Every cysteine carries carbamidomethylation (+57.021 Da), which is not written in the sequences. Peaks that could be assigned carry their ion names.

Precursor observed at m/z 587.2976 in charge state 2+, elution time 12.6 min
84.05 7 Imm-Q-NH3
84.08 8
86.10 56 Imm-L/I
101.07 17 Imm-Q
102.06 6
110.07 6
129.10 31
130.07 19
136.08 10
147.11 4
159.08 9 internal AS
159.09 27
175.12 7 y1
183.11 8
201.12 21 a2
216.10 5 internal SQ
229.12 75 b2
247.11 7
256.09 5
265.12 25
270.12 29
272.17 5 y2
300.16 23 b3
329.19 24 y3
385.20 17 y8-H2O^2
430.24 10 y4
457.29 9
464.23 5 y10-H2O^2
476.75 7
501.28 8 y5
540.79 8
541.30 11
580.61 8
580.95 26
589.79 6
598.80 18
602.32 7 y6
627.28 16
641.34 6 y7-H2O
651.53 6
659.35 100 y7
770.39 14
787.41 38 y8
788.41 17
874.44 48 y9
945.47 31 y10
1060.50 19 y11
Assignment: LDASQGTATGPR
Posterior probability: 0.99
Mods: none; Chemical formula: C47H80N16O19; Calculated monoisotopic mass: 1172.5786 Da; Share of listed intensity explained: 62%; Backbone bonds with an ion: 11 of 11; Source protein: Pyruvate dehydrogenase protein X component, mitochondrial (PDHX, O00330); Residues: 197-208; Species: Homo sapiens; Order not fixed by the main ion series: none

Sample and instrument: The sample was sourced from Homo sapiens. Sample details: run type: fraction series; strain: Hep3B; material: cells; health: hepatocellular carcinoma; method: Q Exactive, data-dependent LC-MS/MS; fraction: fraction 19. Acquired with HCD fragmentation.